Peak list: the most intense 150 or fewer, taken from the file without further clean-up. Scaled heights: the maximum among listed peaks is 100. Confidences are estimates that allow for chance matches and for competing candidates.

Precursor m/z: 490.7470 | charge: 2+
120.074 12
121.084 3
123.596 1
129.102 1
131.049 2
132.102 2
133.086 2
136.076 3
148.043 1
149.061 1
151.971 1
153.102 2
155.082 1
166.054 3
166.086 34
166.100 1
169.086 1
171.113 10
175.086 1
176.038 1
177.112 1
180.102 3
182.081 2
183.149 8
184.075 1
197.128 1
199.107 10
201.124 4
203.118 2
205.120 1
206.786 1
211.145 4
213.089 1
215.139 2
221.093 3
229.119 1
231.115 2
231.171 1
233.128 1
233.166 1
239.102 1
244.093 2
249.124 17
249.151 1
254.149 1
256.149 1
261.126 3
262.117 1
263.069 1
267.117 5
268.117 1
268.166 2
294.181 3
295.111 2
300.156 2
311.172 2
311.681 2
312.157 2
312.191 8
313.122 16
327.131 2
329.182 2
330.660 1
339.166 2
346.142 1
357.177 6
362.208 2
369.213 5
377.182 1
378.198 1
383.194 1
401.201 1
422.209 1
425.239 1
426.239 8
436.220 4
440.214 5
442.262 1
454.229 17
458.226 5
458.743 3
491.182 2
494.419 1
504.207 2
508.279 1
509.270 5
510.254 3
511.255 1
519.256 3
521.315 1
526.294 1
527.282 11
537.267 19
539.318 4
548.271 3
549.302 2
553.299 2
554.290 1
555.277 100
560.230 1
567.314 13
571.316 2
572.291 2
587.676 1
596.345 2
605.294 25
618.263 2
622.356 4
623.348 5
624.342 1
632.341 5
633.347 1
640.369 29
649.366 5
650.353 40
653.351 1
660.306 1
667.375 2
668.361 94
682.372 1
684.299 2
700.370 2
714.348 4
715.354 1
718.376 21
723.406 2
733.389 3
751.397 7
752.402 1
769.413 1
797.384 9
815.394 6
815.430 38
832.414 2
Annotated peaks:
b6 555.28
b7 668.36
b7-H2O 650.35
y8-CH4SO 815.43
y1 166.09
a7 640.37
y6-CH4SO 605.29
y7-CH4SO 718.38
b6-H2O 537.27
y2-CH4SO 249.12
internal PLGGE 454.23
y2 313.12
internal PLGGEI 567.31
a6 527.28
a2 171.11
b2 199.11
b8-H2O 797.38
b3 312.19
b5 426.24
internal PL-CO 183.15
b8-CH4SO 751.40
b8 815.39
internal LGGE 357.18
b4 369.21
internal PL 211.15
parent-CH4SO++ 458.74
b3-H2O 294.18
internal IM[Oxidation] 261.13
y5-CH4SO 548.27
internal GGE 244.09
internal PLG 268.17
y2-H2O 295.11
y3-CH4SO 362.21
internal GEI 300.16
b8-CH4SO 13C 752.40
Potential peptides: {"TPLGGEIM[Oxidation]F": "near certain"}
Modifications: oxidation on M8
Formula: C44H69N9O14S
Precursor mass error: +11.2 ppm
Explained intensity: 75%
Protein match: Lon protease homolog 2, peroxisomal (LONP2, Q86WA8)
Organism: Homo sapiens
Residues the ladder does not order: T1-P2

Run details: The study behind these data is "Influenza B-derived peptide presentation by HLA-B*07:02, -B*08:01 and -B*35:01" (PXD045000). Organism(s): Homo sapiens. No protease digestion was performed before the peptides were measured. Instrument: Q Exactive.